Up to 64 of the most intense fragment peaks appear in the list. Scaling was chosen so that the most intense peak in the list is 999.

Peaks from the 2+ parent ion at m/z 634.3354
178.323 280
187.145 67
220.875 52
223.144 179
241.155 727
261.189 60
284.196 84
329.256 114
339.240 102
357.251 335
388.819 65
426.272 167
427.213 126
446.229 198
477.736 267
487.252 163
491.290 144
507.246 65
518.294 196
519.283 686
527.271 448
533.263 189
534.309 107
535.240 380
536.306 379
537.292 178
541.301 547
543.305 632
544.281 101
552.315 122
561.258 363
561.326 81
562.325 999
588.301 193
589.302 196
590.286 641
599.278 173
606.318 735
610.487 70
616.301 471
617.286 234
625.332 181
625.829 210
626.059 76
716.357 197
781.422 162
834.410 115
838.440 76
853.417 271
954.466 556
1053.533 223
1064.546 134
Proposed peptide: TLVTHQTGPEGK - 99%
Formula: C54H90N16O19 | Calculated monoisotopic mass: 1266.6568 Da | Precursor error: -0.4 ppm | Intensity explained: 26% | Bonds covered: 8 of 11 | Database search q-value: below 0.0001 | Protein: Succinate--CoA ligase [ADP-forming] subunit beta (sucC, P66871) | Location: 80-91 | Observed mass: 1266.656 Da
Peaks accounted for:
187.145 → a2
427.213 → y8 2+
477.736 → y9 2+
487.252 → y5
527.271 → y10 2+
534.309 → b5-H2O
552.315 → b5
588.301 → y6
625.332 → parent-H2O 2+
625.829 → parent-NH3 2+
716.357 → y7
781.422 → b7
838.440 → b8
853.417 → y8
954.466 → y9
1053.533 → y10
1064.546 → b10

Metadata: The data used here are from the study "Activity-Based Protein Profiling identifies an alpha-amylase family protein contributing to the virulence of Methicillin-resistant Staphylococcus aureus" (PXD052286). Source species: Staphylococcus aureus. The sample: strain: USA300 JE2; material: cells; medium: tryptic soy agar with 100 mM MgCl2; time: 24 h growth; extract: streptavidin enrichment of probe-labelled proteins. Proteins were subjected to digestion with trypsin. Instrument = LTQ Orbitrap; fragmentation = CID.